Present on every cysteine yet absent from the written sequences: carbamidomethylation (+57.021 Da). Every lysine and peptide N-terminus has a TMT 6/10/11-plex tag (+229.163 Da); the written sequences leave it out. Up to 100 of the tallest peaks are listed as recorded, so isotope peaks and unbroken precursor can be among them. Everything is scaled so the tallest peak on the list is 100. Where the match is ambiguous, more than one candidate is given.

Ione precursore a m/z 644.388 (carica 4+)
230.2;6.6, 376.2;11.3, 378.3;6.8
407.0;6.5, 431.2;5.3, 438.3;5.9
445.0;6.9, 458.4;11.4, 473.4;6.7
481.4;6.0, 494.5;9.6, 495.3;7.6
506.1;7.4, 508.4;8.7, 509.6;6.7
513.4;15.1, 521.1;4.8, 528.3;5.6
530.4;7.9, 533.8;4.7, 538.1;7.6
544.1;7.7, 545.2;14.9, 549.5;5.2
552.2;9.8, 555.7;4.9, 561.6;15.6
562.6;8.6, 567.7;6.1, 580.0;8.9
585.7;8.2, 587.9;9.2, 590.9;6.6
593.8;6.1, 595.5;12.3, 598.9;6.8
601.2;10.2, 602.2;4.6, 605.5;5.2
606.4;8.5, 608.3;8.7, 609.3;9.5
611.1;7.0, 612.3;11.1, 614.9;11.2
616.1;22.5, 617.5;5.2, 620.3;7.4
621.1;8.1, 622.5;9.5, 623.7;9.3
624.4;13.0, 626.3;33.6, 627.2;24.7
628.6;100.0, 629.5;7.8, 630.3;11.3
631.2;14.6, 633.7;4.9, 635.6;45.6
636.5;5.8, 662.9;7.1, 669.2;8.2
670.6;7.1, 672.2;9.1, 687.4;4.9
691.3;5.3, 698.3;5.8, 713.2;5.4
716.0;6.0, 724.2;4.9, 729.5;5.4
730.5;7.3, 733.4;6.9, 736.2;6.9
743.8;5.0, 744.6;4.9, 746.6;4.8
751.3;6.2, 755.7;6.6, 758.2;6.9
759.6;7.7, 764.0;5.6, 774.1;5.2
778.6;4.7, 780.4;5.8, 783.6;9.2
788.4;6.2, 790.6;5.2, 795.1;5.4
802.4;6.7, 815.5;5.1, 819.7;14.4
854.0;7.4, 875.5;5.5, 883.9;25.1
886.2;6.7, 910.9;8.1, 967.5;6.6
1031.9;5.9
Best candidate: LNSFIALVDKM(ox)LIEHK
Conf.: 95%
Alternatives: none found
Modifications: oxidation on M11
Formula: C110[13C]12H203N24[15N]3O30S
Backbone bonds with an ion: 6 of 15
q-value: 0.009
Measured neutral mass: 2573.523 Da
Residues the ladder does not order: L1-F4, I5-A6, L7-K10, M11-L12, I13-E14
Identified fragments: {"376.2": "y1", "513.4": "y2", "508.4": "y6(2+)", "628.6": "y12(3+)", "691.3": "b4", "875.5": "b6", "910.9": "b12(2+)", "624.4": "y3-H2O"}

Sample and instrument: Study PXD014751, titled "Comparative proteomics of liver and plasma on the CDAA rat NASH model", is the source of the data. The biological material was derived from Rattus norvegicus. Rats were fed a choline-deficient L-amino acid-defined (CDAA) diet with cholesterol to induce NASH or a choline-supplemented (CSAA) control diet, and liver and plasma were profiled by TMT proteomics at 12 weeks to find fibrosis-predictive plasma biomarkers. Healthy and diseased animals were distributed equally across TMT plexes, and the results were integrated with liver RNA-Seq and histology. Experimental condition: strain: Han Wistar (RjHan:WI); time: 12 weeks on diet; diet: CDAA and CSAA animals mixed in one TMT plex. The enzyme used for digestion was trypsin. Fragmentation was carried out by CID, with Orbitrap Fusion Lumos as the instrument. The fragment scans are low resolution (about ±0.5 m/z).